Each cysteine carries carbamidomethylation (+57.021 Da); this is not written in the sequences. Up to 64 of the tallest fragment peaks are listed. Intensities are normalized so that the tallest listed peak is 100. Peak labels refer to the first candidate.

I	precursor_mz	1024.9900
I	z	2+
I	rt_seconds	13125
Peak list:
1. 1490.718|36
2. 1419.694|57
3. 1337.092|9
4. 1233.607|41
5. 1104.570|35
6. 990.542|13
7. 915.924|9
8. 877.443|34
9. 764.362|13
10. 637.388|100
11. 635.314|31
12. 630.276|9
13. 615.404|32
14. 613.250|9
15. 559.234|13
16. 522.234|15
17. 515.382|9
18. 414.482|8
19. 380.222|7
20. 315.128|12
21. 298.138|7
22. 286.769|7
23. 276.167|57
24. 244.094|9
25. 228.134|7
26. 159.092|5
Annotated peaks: y2 = 276.17, y4 = 522.23, y5 = 635.31, y6 = 764.36, y7 = 877.44, y8 = 990.54, y9 = 1104.57, y10 = 1233.61, y11 = 1419.69, y12 = 1490.72, b5 = 559.23, b6 = 630.28, b3-H2O = 298.14, b6-NH3 = 613.25, internal LN = 228.13, internal NE = 244.09, internal NEA = 315.13, W immonium = 159.09
Match: DSLNEAWENLLELMDTR
How sure: 90%
Mass error: +6.5 ppm; Matched intensity: 69%; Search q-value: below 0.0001; Protein match: Spectrin beta chain (unc-70, E0AHA7); Location: 1840-1856; Measured neutral mass: 2047.965 Da; Residues the ladder does not order: D1-E5, M14-D15, T16-R17

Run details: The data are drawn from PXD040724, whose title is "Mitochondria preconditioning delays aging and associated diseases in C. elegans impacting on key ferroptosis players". This one is from Caenorhabditis elegans. The study asks whether mild iron depletion, through frataxin silencing or the iron chelator bipyridine, protects C. elegans against hypoxia-, age- and proteotoxicity-induced neuromuscular decline, possibly by counteracting ferroptosis. Proteomics of worm lysates was used to examine the mechanism. Experimental condition: material: whole worms; extract: tryptic digest of worm lysate. Peptides were produced with trypsin as the protease. Which instrument? Q Exactive.